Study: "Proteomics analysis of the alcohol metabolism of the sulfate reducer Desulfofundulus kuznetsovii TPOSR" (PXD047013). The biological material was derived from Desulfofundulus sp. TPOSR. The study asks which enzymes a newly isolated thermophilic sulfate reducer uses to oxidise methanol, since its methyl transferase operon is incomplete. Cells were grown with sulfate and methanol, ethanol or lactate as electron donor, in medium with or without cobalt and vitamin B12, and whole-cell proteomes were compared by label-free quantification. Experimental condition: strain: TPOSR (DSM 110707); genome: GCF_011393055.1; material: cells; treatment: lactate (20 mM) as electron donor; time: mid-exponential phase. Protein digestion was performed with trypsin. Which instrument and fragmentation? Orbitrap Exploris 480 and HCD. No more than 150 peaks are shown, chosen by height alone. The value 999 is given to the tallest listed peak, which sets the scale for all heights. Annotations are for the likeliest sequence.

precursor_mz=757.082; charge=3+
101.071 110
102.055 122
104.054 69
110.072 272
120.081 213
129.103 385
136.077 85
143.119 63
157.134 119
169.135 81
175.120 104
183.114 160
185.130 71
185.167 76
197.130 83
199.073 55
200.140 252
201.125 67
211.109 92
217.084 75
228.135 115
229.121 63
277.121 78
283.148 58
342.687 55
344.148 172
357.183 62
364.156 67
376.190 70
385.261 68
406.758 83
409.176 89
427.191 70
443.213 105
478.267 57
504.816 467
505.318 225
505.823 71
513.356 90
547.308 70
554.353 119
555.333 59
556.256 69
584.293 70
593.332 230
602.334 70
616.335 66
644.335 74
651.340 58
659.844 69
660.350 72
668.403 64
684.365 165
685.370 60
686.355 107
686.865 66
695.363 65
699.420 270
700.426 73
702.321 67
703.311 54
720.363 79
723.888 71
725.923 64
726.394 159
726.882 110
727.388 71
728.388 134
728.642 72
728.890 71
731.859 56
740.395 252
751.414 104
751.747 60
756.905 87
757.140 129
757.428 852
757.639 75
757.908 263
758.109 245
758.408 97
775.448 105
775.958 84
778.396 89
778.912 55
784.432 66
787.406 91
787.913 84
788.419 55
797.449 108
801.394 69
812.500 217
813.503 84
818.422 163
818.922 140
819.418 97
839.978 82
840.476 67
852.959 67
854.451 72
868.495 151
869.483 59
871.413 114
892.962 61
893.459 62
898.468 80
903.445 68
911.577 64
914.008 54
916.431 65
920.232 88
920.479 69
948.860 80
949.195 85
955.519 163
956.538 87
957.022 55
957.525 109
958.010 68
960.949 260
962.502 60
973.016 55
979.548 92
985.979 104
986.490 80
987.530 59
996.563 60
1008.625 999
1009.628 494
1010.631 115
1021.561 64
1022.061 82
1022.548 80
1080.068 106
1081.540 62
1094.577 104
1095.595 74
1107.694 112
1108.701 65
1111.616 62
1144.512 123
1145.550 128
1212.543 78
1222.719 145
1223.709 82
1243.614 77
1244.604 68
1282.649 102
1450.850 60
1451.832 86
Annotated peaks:
m/z 175.120: y1
m/z 385.261: y3
m/z 911.577: y8
m/z 1008.625: y9
m/z 504.816: y9 2+
m/z 1107.694: y10
m/z 554.353: y10 2+
m/z 1222.719: y11
m/z 668.403: y12 2+
m/z 1450.850: y13
m/z 725.923: y13 2+
m/z 775.448: y14 2+
m/z 839.978: y15 2+
m/z 957.022: y17 2+
m/z 1021.561: y18 2+
m/z 228.135: b2
m/z 357.183: b3
m/z 211.109: b2-NH3
m/z 427.191: b4-NH3
m/z 702.321: b6-H2O
m/z 703.311: b6-NH3
m/z 801.394: b7-H2O
m/z 1144.512: b10-H2O
m/z 1243.614: b11-H2O
m/z 101.071: a1
m/z 200.140: a2
m/z 751.414: parent-NH3 3+
m/z 344.148: int EVD
m/z 364.156: int ESF
m/z 376.190: int FEV
m/z 443.213: int VDLD
m/z 102.055: E immonium
m/z 120.081: F immonium
m/z 505.318: y9 2+ isotope
m/z 505.823: y9 2+ 2nd isotope
m/z 751.747: parent-NH3 3+ isotope
m/z 840.476: y15 2+ isotope
m/z 957.525: y17 2+ isotope
m/z 1009.628: y9 isotope
m/z 1010.631: y9 2nd isotope
m/z 1022.061: y18 2+ isotope
m/z 1108.701: y10 isotope
First choice: QVESFEVDLDVPALGE[Methyl]K[Methyl]PLR
Probability: 0.85
Competing matches: none found
PTMs: methylation on E16 and methylation on K17
Chemical formula: C102H165N25O33
Backbone bonds with an ion: 12 of 19
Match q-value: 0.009
From protein: Pyridoxal 5'-phosphate synthase subunit PdxT (pdxT, A0A1M6LFU8)
Neutral mass: 2268.224 Da
Order not shown by the fragments: Q1-V2, S4-F5, A13-K17, P18-L19